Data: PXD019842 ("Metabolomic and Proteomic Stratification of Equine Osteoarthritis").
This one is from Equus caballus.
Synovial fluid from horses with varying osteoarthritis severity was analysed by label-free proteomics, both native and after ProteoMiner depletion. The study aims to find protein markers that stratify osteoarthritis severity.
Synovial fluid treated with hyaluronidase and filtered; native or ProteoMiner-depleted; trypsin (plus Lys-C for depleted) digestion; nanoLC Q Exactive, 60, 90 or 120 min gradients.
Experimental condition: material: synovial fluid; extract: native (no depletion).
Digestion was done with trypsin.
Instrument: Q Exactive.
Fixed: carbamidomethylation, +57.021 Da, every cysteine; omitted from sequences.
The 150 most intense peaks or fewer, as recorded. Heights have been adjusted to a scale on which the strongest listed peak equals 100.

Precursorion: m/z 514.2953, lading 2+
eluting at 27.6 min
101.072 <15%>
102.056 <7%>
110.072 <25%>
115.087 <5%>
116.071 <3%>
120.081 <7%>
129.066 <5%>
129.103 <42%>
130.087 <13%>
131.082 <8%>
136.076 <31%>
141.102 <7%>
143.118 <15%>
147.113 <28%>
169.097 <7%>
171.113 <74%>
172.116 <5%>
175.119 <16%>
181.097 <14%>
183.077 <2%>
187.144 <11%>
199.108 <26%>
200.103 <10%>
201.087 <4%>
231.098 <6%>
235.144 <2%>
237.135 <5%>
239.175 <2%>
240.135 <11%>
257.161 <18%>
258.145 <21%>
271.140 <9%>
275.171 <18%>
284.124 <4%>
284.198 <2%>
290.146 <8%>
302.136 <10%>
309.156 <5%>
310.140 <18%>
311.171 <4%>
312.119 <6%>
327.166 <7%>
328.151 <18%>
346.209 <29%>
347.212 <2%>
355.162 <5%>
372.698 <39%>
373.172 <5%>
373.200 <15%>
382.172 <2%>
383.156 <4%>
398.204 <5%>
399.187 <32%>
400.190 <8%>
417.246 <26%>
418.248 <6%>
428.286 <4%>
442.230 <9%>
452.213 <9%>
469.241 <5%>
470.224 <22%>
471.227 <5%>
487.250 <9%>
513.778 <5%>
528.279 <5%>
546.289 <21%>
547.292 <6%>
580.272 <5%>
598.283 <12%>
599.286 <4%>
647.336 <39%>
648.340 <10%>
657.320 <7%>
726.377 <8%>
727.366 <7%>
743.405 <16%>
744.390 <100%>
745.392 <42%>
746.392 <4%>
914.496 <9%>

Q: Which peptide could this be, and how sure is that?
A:
#1 IGIPTQ(+0.98)AAQK 99%

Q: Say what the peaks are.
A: immonium Q 101.072, y1-H2O 129.103, y1-NH3 130.087, a2 143.118, y1 147.113, b2 171.113, b2+i 172.116, PT-H2O internal 181.097, PT internal 199.108, AQ internal 200.103, Q(+0.98)A internal 201.087, TQ(+0.98) internal 231.098, y2-H2O 257.161, y2-NH3 258.145, AAQ internal 271.140, y2 275.171, TQ(+0.98)A-H2O internal 284.124, b3 284.198, TQ(+0.98)A internal 302.136, PTQ(+0.98)-H2O internal 310.140, PTQ(+0.98) internal 328.151, y3 346.209, y3+i 347.212, y7^2 372.698, TQ(+0.98)AA internal 373.172, y7^2+i 373.200, PTQ(+0.98)A internal 399.187, PTQ(+0.98)A internal+i 400.190, y4 417.246, y4+i 418.248, PTQ(+0.98)AA internal 470.224, PTQ(+0.98)AA internal+i 471.227, y5 546.289, y5+i 547.292, PTQ(+0.98)AAQ internal 598.283, PTQ(+0.98)AAQ internal+i 599.286, y6 647.336, y6+i 648.340, y7-H2O 726.377, y7-NH3 727.366, y7 744.390, y7+i 745.392, y7+2i 746.392, y9 914.496

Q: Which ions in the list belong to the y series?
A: y1, y2, y3, y4, y5, y6, y7 and y9.

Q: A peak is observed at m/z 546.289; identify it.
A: At m/z 546.289: y5, corresponding to the last 5 residues (QAAQK), charge 1+.

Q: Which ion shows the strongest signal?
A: That peak, m/z 744.390, is y7: the last 7 residues (PTQAAQK), charge 1+.